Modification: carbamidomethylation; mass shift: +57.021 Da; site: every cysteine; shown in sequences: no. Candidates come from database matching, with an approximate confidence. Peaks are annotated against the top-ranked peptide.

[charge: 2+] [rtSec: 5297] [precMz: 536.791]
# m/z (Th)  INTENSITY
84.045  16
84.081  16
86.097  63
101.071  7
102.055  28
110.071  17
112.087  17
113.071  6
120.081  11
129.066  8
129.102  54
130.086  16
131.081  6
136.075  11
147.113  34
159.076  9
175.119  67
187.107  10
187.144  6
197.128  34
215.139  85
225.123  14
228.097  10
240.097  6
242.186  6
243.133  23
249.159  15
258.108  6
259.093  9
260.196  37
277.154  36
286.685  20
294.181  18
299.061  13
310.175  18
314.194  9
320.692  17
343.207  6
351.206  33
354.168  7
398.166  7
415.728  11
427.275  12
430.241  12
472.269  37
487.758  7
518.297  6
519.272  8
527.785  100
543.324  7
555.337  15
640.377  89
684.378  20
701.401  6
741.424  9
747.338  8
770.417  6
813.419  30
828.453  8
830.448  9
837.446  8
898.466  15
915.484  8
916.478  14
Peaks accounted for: y1 175.119; y4(2+) 286.685; y5 701.401; y5(2+) 351.206; y6 830.448; y6(2+) 415.728; y7(2+) 472.269; b2 243.133; b7 898.466; y2-NH3 314.194; y3-NH3 427.275; y4-NH3 555.337; y5-NH3 684.378; y6-NH3 813.419; b2-H2O 225.123; b3-H2O 354.168; a1 102.055; a2 215.139; precursor-H2O(2+) 527.785; int EQ-H2O 240.097; int EQ 258.108; int EE 259.093; imm(E-H2O) 84.045; imm(L/I) 86.097; imm(Q) 101.071; imm(R-NH3) 112.087
Candidates:
- EIEEQLRR: 99%
Modified residues: none
Chemical formula: C44H77N15O16
Monoisotopic mass: 1071.5673 Da
Explained intensity: 52%
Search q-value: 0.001
Taxon: Danio rerio
Apparently also in the isolation window: GTSSTPLSPAR (2+, m/z 537.28): b2 159.076; y3 343.207; y4 430.241; y5 543.324; y6 640.377; y7 741.424; y8 828.453; y9 915.484

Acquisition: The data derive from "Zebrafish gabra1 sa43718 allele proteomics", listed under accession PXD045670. Sample from Danio rerio. Sample details: material: whole brain homogenate. Proteins were digested with trypsin. Spectra from Q Exactive.